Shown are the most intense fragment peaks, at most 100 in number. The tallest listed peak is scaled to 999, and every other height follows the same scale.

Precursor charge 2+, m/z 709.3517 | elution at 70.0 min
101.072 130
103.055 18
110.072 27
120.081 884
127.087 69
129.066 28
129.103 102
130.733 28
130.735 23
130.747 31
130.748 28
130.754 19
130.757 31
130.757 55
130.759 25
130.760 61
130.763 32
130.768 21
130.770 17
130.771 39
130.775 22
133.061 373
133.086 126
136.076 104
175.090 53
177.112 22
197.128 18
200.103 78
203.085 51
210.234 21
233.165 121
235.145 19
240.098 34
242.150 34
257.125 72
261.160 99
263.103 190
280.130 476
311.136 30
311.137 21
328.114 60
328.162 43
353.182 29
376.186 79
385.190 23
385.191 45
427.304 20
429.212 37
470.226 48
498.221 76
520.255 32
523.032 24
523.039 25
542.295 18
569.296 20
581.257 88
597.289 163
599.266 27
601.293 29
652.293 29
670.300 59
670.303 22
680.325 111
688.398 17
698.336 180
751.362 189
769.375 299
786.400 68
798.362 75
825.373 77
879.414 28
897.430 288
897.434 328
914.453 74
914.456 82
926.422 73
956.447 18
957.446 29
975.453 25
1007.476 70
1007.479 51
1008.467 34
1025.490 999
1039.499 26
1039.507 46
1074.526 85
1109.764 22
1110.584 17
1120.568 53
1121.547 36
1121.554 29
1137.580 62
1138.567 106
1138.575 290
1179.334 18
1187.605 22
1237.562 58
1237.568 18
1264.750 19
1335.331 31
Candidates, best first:
#1 VPDDGLTAQQLFN [high]
Modified residues: none
Chemical formula: C62H96N16O22
Bonds covered: 8 of 12
Species: Homo sapiens
Observed mass: 1416.689 Da
Order taken from the database: V1-P2, D3-L6
Fragment assignments: {"immonium Q": 101.072, "immonium F": 120.081, "y1+": 133.061, "b2+": 197.128, "int. AQ": 200.103, "int. LF-CO": 233.165, "int. QL": 242.150, "int. QQ": 257.125, "int. LF": 261.160, "y2-NH3+": 263.103, "y2+": 280.130, "int. PDD": 328.114, "int. AQQ": 328.162, "y3-NH3+": 376.186, "int. TAQQ": 429.212, "int. PDDGL": 498.221, "a6+": 569.296, "b6+": 597.289, "int. PDDGLT": 599.266, "b7-H2O+": 680.325, "b7+": 698.336, "b8-H2O+": 751.362, "b8+": 769.375, "b9-H2O+": 879.414, "b9+": 897.430, "b10-H2O+": 1007.479, "b10-NH3+": 1008.467, "b10+": 1025.490, "a11+": 1110.584, "b11-H2O+": 1120.568, "b11-NH3+": 1121.547, "b11+": 1138.575}

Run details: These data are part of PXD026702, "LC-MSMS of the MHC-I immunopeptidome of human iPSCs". The sample under study is from Homo sapiens. The workflow contained no protease digestion step. The spectra were recorded on Q Exactive HF.